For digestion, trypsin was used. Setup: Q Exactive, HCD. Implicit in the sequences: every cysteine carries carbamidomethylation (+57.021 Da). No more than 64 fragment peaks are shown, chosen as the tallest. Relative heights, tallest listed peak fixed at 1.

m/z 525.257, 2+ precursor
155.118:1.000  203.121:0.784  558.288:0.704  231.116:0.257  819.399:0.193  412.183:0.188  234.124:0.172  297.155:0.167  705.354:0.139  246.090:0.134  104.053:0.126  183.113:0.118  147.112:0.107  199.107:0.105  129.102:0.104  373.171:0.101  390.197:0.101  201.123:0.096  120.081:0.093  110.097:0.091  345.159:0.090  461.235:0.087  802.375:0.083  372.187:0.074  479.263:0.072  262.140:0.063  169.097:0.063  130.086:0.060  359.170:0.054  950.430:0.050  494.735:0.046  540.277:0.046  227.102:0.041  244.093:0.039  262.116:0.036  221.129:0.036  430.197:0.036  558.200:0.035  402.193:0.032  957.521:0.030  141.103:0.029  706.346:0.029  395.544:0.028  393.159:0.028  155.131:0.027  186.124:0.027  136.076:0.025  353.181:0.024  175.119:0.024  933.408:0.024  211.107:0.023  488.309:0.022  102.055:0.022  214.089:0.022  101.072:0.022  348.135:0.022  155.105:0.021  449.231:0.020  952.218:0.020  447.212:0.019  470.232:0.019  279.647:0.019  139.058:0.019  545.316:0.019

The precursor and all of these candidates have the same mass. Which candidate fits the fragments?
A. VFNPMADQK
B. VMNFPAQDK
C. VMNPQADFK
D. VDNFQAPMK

B
Number of matched b and y ions: 5 for A, 12 for B, 7 for C and 2 for D.

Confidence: secure
Peak labels: [(101.072, "imm(Q)"), (104.053, "imm(M)"), (120.081, "imm(F)"), (129.102, "y1-H2O"), (130.086, "y1-NH3"), (141.103, "internal-PA-CO"), (147.112, "y1"), (169.097, "internal-PA"), (203.121, "a2"), (231.116, "b2"), (234.124, "internal-NF-CO"), (244.093, "internal-QD"), (246.090, "internal-MN"), (262.116, "internal-NF"), (262.140, "y2"), (279.647, "y5^2"), (297.155, "internal-PAQ"), (345.159, "b3"), (353.181, "y6^2"), (359.170, "internal-NFP"), (372.187, "y3-H2O"), (373.171, "y3-NH3"), (390.197, "y3"), (393.159, "internal-MNF"), (412.183, "internal-PAQD"), (461.235, "y4"), (540.277, "y5-H2O"), (558.288, "y5"), (705.354, "y6"), (802.375, "y7-NH3"), (819.399, "y7"), (933.408, "y8-NH3"), (950.430, "y8")]